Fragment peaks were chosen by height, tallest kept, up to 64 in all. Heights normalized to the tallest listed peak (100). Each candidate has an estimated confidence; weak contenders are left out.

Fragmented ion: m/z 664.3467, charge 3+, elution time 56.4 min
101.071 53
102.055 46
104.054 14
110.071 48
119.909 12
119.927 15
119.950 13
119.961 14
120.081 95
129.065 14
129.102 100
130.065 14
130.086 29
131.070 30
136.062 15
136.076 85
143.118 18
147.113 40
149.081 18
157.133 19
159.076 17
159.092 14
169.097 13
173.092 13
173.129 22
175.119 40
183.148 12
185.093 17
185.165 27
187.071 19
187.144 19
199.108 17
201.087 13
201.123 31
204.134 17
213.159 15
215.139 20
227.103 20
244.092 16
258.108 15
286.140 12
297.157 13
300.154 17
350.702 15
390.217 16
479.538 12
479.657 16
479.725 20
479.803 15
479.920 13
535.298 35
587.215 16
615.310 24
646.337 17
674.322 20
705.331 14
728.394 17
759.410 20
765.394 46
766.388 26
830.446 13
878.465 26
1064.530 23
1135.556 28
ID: TGKVDNIQAGELTEGIW[Trp->Kynurenin]R, probability 85%
Molecular formula: C85H139N25O30
Calculated monoisotopic mass: 1990.0120 Da
Error: +3.2 ppm
Bonds covered: 9 of 17
Measured neutral mass: 1990.018 Da
Stretches of unproven order: T1-G2, K3-N6, G10-E11, T13-E14, G15-W17
What each peak is:
y1 +R 175.119
y4 +GIW[Trp->Kynurenin] 535.298
y6 +TE 765.394
y7 +L 878.465
y9 +GE 1064.530
y10 +A 1135.556
b2 +TG 159.076
b6 615.310
b7 +I 728.394
y5-H2O 646.337
imm. Q 101.071
imm. E 102.055
imm. W 159.092

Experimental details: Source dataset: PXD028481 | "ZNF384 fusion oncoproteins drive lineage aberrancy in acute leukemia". The sample is from Homo sapiens. The peptides result from digestion with trypsin. Acquired on Q Exactive with HCD.